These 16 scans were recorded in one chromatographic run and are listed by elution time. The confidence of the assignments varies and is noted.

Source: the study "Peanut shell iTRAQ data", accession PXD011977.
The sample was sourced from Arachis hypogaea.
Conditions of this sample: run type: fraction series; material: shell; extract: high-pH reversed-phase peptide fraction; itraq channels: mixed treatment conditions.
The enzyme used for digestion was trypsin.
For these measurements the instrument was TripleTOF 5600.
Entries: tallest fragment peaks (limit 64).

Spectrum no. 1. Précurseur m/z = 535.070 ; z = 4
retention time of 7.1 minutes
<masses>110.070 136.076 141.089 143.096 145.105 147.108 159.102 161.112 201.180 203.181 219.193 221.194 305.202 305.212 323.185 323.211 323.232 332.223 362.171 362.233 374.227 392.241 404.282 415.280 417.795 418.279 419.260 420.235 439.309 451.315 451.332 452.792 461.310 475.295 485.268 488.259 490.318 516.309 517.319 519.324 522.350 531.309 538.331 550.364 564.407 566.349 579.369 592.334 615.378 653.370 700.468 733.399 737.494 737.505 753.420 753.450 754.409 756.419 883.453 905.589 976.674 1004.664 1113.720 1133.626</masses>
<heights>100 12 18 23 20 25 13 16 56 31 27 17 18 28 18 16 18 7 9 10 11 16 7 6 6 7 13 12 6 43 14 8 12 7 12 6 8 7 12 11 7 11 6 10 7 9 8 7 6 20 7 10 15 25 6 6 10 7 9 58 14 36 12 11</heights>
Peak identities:
110.070 → immonium H
905.589 → b3
451.315 → y1
1004.664 → b4
305.212 → intact tag
737.505 → b1
653.370 → y3
976.674 → a4
1133.626 → y7
754.409 → y4
883.453 → y5
566.349 → y2
Peptide: (+304.21)-K(+304.21)PAVHLETSDK(+304.21)
Confidence: near certain
Modifications: an iTRAQ 8-plex tag on the N-terminus, an iTRAQ 8-plex tag on K1 and an iTRAQ 8-plex tag on K11; Calculated mass: 2136.2671 Da; Cleavages seen: 8 of 10; From protein: Tr-type G domain-containing protein (Ahy_B03g061659, A0A444ZRF7)

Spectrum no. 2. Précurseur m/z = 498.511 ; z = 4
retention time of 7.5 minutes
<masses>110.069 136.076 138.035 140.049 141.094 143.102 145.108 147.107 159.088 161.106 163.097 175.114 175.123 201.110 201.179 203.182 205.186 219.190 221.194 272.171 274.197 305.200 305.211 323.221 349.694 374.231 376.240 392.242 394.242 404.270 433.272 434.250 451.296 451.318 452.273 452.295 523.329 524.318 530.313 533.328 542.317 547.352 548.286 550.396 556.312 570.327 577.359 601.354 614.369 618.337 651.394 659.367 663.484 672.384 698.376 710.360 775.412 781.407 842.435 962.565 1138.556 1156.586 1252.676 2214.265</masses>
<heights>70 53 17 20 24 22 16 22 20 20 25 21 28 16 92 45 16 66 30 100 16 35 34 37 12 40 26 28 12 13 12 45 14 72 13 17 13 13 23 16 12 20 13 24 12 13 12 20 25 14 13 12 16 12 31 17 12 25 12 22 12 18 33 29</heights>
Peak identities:
110.069 → immonium H
136.076 → immonium Y
305.211 → intact tag
698.376 → b3
530.313 → y4
1156.586 → b7
570.327 → b2
1138.556 → b7-H2O
433.272 → b1
349.694 → b3²⁺
672.384 → y6
Peptide: (+304.21)-QHQPMTEYAAVQQR
Confidence: very likely
Modifications: an iTRAQ 8-plex tag on the N-terminus; Calculated mass: 1989.9997 Da; Cleavages seen: 6 of 13

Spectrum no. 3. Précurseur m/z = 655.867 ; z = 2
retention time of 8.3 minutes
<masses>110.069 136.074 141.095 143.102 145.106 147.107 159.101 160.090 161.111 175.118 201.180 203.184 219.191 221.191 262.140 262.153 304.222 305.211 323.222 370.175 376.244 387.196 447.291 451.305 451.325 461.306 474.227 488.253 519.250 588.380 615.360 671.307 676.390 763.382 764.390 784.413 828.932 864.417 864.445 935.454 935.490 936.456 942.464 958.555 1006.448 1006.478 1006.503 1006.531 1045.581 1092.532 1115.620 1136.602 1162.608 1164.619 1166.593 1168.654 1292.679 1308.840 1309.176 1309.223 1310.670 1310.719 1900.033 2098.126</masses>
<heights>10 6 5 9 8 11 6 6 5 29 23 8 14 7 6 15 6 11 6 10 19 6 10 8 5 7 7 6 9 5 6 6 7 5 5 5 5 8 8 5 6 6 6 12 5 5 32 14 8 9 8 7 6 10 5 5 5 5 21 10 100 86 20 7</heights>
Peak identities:
175.118 → y1
376.244 → b1
305.211 → intact tag
447.291 → b2
370.175 → y3-NH3
864.417 → y8
676.390 → b5
1136.602 → b9
488.253 → y4
387.196 → y3
935.454 → y9
763.382 → y7
Peptide: (+304.21)-AATGAFTPDR
Confidence: very likely
Modifications: an iTRAQ 8-plex tag on the N-terminus; Calculated mass: 1309.6933 Da; Cleavages seen: 7 of 9; From protein: BAH domain-containing protein (Ahy_B08g092440, A0A444Y401)

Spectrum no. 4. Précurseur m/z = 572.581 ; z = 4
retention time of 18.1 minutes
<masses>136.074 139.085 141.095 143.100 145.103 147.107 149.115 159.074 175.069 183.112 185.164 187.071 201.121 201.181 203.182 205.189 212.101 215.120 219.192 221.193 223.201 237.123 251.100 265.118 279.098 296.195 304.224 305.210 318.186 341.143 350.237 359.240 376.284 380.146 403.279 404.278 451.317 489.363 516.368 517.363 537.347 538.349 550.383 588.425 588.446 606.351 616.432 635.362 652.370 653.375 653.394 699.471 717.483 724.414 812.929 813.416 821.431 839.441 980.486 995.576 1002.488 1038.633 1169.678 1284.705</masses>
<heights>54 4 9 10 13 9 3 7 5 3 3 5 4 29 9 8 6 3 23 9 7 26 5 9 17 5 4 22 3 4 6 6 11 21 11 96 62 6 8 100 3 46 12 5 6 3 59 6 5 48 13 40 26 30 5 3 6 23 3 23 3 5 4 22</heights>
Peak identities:
404.278 → b1
451.317 → y1
1284.705 → b6
305.210 → intact tag
550.383 → y2
376.284 → a1
635.362 → SDK(+304.21) internal
812.929 → b9²⁺
1038.633 → b4
341.143 → PNE internal
1169.678 → b5
606.351 → b3
Peptide: (+304.21)-VSDK(+304.21)MDPNELVK(+304.21)
Confidence: near certain
Modifications: an iTRAQ 8-plex tag on the N-terminus, an iTRAQ 8-plex tag on K4 and an iTRAQ 8-plex tag on K12; Calculated mass: 2286.3021 Da; Cleavages seen: 8 of 11

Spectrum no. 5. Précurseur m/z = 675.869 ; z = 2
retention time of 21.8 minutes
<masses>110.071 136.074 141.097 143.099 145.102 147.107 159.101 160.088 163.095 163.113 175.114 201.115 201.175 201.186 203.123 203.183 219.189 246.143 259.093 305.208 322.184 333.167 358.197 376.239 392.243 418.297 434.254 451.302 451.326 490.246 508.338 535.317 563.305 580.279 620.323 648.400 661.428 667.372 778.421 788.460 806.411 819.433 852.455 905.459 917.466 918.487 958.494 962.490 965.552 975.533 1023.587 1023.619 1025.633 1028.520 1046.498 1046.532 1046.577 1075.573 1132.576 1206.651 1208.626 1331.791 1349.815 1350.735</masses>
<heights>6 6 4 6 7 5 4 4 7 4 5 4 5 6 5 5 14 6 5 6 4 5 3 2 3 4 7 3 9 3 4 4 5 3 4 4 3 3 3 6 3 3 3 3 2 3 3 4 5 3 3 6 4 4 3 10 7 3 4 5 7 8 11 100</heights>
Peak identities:
1350.735 → prec
434.254 → b1
563.305 → b2
620.323 → b3
962.490 → b6
1075.573 → b7
806.411 → b4
905.459 → b5
917.466 → y8
Peptide: (+304.21)-EEGWVGLTR
Confidence: very likely
Modifications: an iTRAQ 8-plex tag on the N-terminus; Calculated mass: 1349.7246 Da; Cleavages seen: 7 of 8

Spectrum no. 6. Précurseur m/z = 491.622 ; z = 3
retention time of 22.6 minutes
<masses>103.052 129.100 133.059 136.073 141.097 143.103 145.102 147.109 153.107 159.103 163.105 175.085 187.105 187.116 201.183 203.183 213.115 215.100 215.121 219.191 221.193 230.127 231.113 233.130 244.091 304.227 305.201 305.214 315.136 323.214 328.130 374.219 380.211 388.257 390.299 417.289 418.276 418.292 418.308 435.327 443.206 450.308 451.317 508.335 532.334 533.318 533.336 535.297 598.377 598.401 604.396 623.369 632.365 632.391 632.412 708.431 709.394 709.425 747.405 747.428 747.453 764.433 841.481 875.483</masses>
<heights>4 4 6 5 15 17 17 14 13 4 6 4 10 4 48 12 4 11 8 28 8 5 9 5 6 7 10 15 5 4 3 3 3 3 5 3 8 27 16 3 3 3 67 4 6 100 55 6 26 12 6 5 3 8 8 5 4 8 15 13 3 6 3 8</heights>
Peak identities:
533.318 → b2
451.317 → y1
418.292 → b1
598.377 → y2
305.214 → intact tag
747.428 → b4
632.391 → b3
875.483 → b5
709.425 → y3-NH3
604.396 → a3
390.299 → a1
708.431 → y3-H2O
841.481 → y4
Peptide: (+304.21)-LDVDQFK(+304.21)
Confidence: near certain
Modifications: an iTRAQ 8-plex tag on the N-terminus and an iTRAQ 8-plex tag on K7; Calculated mass: 1471.8496 Da; Cleavages seen: 6 of 6

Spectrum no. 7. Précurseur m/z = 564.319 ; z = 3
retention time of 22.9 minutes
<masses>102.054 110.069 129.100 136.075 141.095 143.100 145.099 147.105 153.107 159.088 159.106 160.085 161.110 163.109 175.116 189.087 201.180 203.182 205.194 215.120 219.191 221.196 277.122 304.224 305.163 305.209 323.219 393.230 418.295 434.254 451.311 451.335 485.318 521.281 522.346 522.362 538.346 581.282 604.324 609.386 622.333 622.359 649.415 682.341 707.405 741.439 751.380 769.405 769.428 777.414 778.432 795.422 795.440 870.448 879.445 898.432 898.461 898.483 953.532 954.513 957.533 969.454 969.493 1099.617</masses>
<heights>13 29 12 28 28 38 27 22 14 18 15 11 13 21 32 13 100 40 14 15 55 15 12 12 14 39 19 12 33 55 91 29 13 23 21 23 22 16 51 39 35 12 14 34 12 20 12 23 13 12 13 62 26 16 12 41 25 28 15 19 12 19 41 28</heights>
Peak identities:
451.311 → y1
434.254 → b1
604.324 → b3-H2O
969.493 → b6
898.432 → b5
305.209 → intact tag
609.386 → y3
622.333 → b3
769.405 → b4
522.362 → y2
521.281 → b2
870.448 → a5
102.054 → immonium E
751.380 → b4-H2O
Peptide: (+304.21)-ESTFEALSAK(+304.21)
Confidence: near certain
Modifications: an iTRAQ 8-plex tag on the N-terminus and an iTRAQ 8-plex tag on K10; Calculated mass: 1689.9399 Da; Cleavages seen: 9 of 9; From protein: TIP41-like protein (Ahy_B09g099986, A0A444XWF1)

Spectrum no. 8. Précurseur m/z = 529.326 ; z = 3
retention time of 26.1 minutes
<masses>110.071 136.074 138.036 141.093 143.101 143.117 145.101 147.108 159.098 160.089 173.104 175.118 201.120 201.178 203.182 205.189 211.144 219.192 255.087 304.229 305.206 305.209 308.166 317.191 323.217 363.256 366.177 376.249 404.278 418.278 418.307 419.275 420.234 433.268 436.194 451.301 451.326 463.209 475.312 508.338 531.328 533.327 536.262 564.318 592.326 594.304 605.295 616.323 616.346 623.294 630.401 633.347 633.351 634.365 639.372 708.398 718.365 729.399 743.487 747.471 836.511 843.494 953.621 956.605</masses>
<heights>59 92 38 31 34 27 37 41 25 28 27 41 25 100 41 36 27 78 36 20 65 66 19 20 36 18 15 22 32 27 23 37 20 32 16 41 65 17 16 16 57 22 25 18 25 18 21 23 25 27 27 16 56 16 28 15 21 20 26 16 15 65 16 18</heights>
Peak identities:
843.494 → b5
531.328 → y5
633.351 → b3
175.118 → y1
630.401 → y6
743.487 → y7
616.346 → b3-NH3
317.191 → b3²⁺
956.605 → b6
953.621 → y9
Peptide: (+304.21)-RGDLPLVGVISR
Confidence: very likely
Modifications: an iTRAQ 8-plex tag on the N-terminus; Calculated mass: 1584.9618 Da; Cleavages seen: 5 of 11

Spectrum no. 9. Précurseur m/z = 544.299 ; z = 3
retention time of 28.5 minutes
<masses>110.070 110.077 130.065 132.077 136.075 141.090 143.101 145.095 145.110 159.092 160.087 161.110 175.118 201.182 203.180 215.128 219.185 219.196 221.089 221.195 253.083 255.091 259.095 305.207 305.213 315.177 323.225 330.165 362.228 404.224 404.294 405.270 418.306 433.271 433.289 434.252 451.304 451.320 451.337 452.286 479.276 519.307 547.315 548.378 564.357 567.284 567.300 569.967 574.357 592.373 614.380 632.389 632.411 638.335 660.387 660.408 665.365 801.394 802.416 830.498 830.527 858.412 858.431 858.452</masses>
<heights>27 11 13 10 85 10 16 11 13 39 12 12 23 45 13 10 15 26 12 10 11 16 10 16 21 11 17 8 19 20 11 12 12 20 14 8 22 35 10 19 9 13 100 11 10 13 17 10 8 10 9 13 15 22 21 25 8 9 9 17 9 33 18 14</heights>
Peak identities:
547.315 → b3
136.075 → immonium Y
858.412 → y8
660.408 → b4
175.118 → y1
638.335 → y6
305.213 → intact tag
433.271 → b2
404.224 → y4
362.228 → b1
830.498 → b6
567.284 → y5
405.270 → a2
801.394 → y7
Peptide: (+304.21)-GANLLGYAYGTAR
Confidence: near certain
Modifications: an iTRAQ 8-plex tag on the N-terminus; Calculated mass: 1629.8782 Da; Cleavages seen: 10 of 12

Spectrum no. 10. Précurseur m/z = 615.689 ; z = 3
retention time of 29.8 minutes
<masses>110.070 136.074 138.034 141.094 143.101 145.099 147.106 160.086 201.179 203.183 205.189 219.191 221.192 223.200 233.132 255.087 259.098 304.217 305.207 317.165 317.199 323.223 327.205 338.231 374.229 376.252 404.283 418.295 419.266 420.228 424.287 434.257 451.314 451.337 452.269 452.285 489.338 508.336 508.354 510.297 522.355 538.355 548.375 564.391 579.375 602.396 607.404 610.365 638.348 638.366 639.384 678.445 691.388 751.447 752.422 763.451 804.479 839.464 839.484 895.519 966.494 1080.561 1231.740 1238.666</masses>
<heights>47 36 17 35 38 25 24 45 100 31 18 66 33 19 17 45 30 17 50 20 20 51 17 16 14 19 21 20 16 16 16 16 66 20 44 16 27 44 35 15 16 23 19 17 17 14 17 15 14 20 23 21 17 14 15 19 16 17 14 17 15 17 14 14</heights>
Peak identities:
451.314 → y1
508.336 → y2
678.445 → y4
638.366 → b2
607.404 → y3
1080.561 → b7
452.285 → b1
424.287 → a1
610.365 → a2
1238.666 → b9
751.447 → b3
Peptide: (+304.21)-FWISGNASAVGK(+304.21)
Confidence: near certain
Modifications: an iTRAQ 8-plex tag on the N-terminus and an iTRAQ 8-plex tag on K12; Calculated mass: 1844.0406 Da; Cleavages seen: 8 of 11

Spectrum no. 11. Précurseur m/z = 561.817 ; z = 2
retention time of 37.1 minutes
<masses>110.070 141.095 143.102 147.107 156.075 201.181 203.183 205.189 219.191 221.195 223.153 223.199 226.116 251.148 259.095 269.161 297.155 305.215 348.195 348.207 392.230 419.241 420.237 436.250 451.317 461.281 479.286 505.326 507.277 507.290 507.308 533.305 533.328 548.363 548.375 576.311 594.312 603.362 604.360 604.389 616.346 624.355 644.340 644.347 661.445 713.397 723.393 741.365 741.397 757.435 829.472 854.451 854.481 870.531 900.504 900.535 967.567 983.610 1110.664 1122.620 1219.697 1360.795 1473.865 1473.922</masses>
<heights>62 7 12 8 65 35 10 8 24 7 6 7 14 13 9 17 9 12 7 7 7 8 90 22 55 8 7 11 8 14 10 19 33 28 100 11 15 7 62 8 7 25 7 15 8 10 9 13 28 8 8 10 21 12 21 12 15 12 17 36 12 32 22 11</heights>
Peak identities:
156.075 → y1
110.070 → immonium H
741.397 → b4
436.250 → b1
854.481 → b5
269.161 → y2
594.312 → b3
967.567 → b6
507.290 → b2
251.148 → y2-H2O
305.215 → intact tag
576.311 → b3-H2O
713.397 → a4
723.393 → b4-H2O
616.346 → y5
479.286 → a2
Peptide: (+304.21)-MASFILH
Confidence: very likely
Close rivals: (+304.21)-MASFIIH, long shot
I/L variants: identical fragment masses.
Modifications: an iTRAQ 8-plex tag on the N-terminus; Calculated mass: 1121.6210 Da; Cleavages seen: 6 of 6
Looks chimeric with: (+304.21)-DIAPQAPIHILIIPK(+304.21) (4+, m/z 562.61): y1 451.317, b2 533.328, y2 548.375, b3 604.360, b5 829.472, b6 900.504, b10 1360.795, b11 1473.865

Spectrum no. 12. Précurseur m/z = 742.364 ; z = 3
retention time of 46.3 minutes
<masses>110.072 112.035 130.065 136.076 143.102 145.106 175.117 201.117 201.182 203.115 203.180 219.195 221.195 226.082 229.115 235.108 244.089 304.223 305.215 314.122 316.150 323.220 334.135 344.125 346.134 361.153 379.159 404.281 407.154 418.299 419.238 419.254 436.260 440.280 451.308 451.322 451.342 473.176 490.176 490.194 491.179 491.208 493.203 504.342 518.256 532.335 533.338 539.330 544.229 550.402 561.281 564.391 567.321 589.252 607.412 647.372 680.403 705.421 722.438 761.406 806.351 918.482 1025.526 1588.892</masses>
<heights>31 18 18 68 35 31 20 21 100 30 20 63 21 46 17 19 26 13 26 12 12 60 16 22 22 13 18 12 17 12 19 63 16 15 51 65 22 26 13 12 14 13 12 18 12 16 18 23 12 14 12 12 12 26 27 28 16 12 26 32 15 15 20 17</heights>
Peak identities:
136.076 → immonium Y
451.322 → y1
226.082 → b2-H2O
607.412 → y3
589.252 → b5-H2O
244.089 → b2
722.438 → y4
1025.526 → y7
379.159 → a3
407.154 → b3
491.179 → b4-NH3
705.421 → y4-NH3
490.194 → b4-H2O
316.150 → VES internal
Peptide: (+42.01)-SNYTVESFMVDSTDGVK(+304.21)
Confidence: very likely
Modifications: acetylation on the N-terminus and an iTRAQ 8-plex tag on K17; Calculated mass: 2224.0512 Da; Cleavages seen: 6 of 16; From protein: Xaa-Pro dipeptidyl-peptidase-like domain-containing protein (Ahy_B09g099455, A0A444XTX1)

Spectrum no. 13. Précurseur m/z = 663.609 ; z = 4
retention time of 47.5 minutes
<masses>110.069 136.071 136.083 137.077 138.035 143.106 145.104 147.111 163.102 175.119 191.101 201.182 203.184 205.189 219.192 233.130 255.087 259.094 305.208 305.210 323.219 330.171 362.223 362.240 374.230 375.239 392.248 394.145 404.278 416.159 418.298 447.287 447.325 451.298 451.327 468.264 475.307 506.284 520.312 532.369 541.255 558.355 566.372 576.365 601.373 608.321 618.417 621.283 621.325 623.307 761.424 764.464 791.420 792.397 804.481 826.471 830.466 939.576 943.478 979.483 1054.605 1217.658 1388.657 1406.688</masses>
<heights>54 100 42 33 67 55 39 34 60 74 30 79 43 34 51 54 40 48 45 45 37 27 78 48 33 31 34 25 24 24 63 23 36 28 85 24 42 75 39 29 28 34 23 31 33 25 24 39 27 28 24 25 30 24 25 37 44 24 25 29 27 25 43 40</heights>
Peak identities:
175.119 → y1
110.069 → immonium H
362.240 → b1
826.471 → y7
447.325 → a2
558.355 → b3-H2O
601.373 → y5
576.365 → b3
1054.605 → y9
1217.658 → y10
939.576 → y8
Peptide: (+304.21)-GITPYANLYHYDLPQALELR
Confidence: very likely
Modifications: an iTRAQ 8-plex tag on the N-terminus; Calculated mass: 2650.4062 Da; Cleavages seen: 8 of 19; From protein: Beta-glucosidase (Ahy_B05g075276, A0A444Z0X0)

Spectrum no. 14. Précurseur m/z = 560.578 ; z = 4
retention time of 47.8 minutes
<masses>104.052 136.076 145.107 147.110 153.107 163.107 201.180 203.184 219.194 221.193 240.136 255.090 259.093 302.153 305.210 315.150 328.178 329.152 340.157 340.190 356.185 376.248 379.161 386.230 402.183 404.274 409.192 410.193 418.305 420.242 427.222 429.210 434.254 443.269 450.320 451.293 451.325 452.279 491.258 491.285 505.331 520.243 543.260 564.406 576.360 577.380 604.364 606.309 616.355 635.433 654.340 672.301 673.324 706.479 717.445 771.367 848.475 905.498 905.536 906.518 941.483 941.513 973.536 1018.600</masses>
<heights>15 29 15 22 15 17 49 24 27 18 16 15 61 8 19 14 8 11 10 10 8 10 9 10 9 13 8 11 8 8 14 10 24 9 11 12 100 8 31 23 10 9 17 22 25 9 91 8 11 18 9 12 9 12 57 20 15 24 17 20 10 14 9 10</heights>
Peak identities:
451.325 → y1
604.364 → b3
717.445 → b4
576.360 → a3
434.254 → b1
905.498 → b6
491.285 → b2
564.406 → y2
635.433 → y3
104.052 → immonium M
848.475 → b5
706.479 → y4
1018.600 → b7
302.153 → LMG internal
Peptide: (+304.21)-EGLLMGISSGAAAAAAIK(+304.21)
Confidence: near certain
Modifications: an iTRAQ 8-plex tag on the N-terminus and an iTRAQ 8-plex tag on K18; Calculated mass: 2238.2867 Da; Cleavages seen: 11 of 17

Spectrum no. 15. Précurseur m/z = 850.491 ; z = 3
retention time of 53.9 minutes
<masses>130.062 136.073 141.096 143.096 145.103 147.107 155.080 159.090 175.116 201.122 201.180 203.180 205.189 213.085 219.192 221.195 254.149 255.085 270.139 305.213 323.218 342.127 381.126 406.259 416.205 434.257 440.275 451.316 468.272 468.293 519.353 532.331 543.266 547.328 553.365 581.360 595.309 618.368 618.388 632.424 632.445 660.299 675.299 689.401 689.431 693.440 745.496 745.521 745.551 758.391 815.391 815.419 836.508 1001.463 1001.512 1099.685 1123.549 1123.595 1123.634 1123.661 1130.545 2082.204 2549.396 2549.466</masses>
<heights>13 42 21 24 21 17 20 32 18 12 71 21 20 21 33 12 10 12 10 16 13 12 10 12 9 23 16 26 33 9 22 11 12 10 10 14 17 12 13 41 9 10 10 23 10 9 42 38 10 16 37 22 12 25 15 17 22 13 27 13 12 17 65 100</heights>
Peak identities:
136.073 → immonium Y
468.272 → b1
451.316 → y1
2082.204 → y15
305.213 → intact tag
440.275 → a1
581.360 → b2
553.365 → a2
Peptide: (+304.21)-YLSTVLFQSIREEVEK(+304.21)
Confidence: toss-up

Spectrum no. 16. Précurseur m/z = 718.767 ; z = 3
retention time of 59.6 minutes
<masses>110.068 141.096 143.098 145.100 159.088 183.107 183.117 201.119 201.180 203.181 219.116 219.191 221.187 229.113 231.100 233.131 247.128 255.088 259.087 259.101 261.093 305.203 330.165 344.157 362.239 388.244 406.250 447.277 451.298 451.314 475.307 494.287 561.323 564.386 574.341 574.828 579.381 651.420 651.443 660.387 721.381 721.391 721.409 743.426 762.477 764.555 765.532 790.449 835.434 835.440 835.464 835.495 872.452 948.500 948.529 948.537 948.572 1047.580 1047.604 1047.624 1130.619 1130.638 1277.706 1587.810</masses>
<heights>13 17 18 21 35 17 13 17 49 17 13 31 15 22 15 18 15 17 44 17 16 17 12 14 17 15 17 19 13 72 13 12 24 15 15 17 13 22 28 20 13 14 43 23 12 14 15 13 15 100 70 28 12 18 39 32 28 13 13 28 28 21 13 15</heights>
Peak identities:
835.440 → b5
451.314 → y1
721.409 → b4
948.529 → b6
651.443 → y3
651.420 → y9-H2O²⁺
1130.638 → b8-H2O
574.341 → b3-H2O
1047.604 → b7
1277.706 → b9
330.165 → VTE internal
Peptide: (+304.21)-TSVENIVTEILSIK(+304.21)
Confidence: near certain
Modifications: an iTRAQ 8-plex tag on the N-terminus and an iTRAQ 8-plex tag on K14; Calculated mass: 2153.2769 Da; Cleavages seen: 7 of 13; From protein: THO complex subunit 5B (Ahy_A07g034219, A0A445CBI3)